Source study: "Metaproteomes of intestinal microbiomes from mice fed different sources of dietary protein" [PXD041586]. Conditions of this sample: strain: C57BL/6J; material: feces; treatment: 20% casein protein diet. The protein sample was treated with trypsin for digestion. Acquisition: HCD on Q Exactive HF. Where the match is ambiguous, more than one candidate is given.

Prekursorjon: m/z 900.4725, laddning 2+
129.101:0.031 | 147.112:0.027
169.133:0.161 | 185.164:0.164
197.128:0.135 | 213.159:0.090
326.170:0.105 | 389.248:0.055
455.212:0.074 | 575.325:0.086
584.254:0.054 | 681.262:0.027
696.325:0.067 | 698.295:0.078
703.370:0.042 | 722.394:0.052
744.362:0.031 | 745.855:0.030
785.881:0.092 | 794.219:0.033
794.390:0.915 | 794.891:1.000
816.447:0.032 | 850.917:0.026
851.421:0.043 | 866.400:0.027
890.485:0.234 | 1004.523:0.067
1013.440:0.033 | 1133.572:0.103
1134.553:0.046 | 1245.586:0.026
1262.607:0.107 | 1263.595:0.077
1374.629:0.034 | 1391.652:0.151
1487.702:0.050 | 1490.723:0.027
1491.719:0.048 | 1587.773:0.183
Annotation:
129.10,y1-18
147.11,y1
169.13,internal PV-28
185.16,a2
197.13,internal PV
213.16,b2
326.17,internal PVE
389.25,y3
455.21,internal PVEE
575.33,y4
584.25,internal PVEEE
696.33,y11(2+)
698.30,internal PVEEEN
722.39,y5
745.86,y12(2+)
785.88,y13-17(2+)
794.39,y13(2+)
794.89,y13(2+) M+1
890.49,y7
1004.52,y8
1133.57,y9
1245.59,y10-17
1262.61,y10
1374.63,y11-17
1391.65,y11
1490.72,y12
1587.77,y13
Top candidate: VIPVEEENPAFWNKK, very high
Molecular formula: C84H126N20O24 | Calculated mass: 1798.9254 Da | Error: +2.8 ppm | Explained intensity: 89% | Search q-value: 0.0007 | Neutral mass: 1798.930 Da